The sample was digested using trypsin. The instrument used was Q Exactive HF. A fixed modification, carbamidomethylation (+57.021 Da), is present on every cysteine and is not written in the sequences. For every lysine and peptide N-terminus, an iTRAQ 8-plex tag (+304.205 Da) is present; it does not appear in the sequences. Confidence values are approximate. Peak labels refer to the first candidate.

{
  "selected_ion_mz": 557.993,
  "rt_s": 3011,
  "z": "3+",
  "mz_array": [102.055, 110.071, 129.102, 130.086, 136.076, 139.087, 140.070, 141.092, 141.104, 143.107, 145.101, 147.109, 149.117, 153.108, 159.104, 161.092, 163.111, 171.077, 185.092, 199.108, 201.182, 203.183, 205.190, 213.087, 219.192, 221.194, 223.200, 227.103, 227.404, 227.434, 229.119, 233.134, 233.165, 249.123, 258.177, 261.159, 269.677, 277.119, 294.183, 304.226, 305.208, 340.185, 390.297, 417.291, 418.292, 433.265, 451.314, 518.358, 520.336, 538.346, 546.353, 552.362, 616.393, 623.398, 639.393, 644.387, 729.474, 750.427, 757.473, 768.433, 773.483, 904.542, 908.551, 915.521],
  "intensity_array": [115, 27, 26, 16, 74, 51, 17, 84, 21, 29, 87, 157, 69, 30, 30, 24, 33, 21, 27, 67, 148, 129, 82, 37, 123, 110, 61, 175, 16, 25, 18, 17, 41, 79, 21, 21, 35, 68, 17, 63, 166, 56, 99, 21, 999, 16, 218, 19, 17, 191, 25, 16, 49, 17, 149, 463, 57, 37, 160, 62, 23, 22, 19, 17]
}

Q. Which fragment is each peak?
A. 451.314 -> y1 +K, 538.346 -> y2 +S, 269.677 -> y2++, 639.393 -> y3 +T, 768.433 -> y4 +E, 418.292 -> b1 +L, 644.387 -> b3 +PE, 757.473 -> b4 +L, 904.542 -> b5 +F, 520.336 -> y2-H2O, 261.159 -> y2-NH3++, 750.427 -> y4-H2O, 390.297 -> a1, 616.393 -> a3, 729.474 -> a4, 199.108 -> int(PE-CO), 227.103 -> int(PE), 340.185 -> int(PEL), 102.055 -> immonium E, 305.208 -> whole tag

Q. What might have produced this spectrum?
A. LPELFETSK
Probability: 99%
Also possible: none close